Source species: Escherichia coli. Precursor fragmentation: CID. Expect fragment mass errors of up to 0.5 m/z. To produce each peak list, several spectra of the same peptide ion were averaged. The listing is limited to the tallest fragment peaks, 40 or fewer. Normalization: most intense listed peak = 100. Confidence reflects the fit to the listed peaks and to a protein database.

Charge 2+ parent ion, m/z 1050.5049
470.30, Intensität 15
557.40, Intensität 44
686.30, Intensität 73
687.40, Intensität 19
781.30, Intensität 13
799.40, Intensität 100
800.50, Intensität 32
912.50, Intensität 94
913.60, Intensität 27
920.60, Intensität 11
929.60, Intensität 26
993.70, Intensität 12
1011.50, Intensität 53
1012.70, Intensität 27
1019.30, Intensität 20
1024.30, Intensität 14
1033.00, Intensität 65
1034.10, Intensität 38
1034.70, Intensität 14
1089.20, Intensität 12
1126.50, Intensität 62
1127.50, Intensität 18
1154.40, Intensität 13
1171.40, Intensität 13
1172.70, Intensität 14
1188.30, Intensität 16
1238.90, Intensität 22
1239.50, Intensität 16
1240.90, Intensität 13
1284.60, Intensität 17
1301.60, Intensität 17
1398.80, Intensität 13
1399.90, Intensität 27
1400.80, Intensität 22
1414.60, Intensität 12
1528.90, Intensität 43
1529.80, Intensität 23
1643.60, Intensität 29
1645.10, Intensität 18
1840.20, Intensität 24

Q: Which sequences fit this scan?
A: NQTLDEC[Carbamidomethyl]LDVIIESAHSR
Conf.: almost certain
Close rivals: none

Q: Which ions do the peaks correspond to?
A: y4+ 470.30; y5+ 557.40; y6+ 686.30; y6+ isotope 687.40; y7-H2O+ 781.30; y7+ 799.40; y7+ isotope 800.50; y8+ 912.50; y8+ isotope 913.60; y16++ 929.60; y17++ 993.70; y9+ 1011.50; b9+ 1089.20; y10+ 1126.50; y10+ isotope 1127.50; b10-NH3+ 1171.40; b10+ 1188.30; y11+ 1239.50; b11-NH3+ 1284.60; b11+ 1301.60; y12+ 1399.90; y12+ isotope 1400.80; b12+ 1414.60; y13+ 1528.90; y13+ isotope 1529.80; y14+ 1643.60

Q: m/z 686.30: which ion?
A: Assignment for m/z 686.30: y6+, i.e. the last 6 residues (ESAHSR), charge 1+.